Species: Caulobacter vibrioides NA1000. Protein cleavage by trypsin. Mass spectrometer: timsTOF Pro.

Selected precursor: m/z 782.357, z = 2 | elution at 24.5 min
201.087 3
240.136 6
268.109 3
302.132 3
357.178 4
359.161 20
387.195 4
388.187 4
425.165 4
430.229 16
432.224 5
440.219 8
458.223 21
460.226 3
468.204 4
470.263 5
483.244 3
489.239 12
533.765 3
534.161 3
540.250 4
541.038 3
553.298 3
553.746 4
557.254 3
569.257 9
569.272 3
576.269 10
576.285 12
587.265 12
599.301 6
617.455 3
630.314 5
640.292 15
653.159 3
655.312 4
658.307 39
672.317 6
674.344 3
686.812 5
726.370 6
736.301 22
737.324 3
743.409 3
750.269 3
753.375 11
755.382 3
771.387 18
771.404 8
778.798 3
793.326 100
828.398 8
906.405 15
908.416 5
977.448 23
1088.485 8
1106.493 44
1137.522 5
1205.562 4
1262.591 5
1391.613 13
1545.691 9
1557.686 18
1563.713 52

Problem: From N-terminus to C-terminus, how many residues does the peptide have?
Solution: Peptide length = 16 residues.

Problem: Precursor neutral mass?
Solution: Evaluating 2 × (m/z − 1.00728) gives 1562.699 Da.

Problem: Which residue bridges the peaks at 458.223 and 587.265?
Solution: A gap of 129.042 fits glutamate (E), residue mass 129.043.

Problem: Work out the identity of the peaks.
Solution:
m/z 432.22: y4
m/z 489.24: y5
m/z 576.27: y6
m/z 736.30: y7
m/z 793.33: y8
m/z 906.41: y9
m/z 977.45: y10
m/z 1106.49: y11
m/z 553.75: y11 2+
m/z 1205.56: y12
m/z 1262.59: y13
m/z 1391.61: y14
m/z 302.13: b3
m/z 359.16: b4
m/z 458.22: b5
m/z 587.27: b6
m/z 658.31: b7
m/z 771.39: b8
m/z 828.40: b9
m/z 1088.49: y11-H2O
m/z 440.22: b5-H2O
m/z 569.26: b6-H2O
m/z 640.29: b7-H2O
m/z 753.38: b8-H2O
m/z 430.23: a5
m/z 201.09: internal-AE
m/z 357.18: internal-AEGV

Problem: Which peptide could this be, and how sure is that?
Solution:
- TAEGVEALGC[Carbamidomethyl]SGGAER (prob. 99%)

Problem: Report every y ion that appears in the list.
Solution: y4, y5, y6, y7, y8, y9, y10, y11, y12, y13 and y14.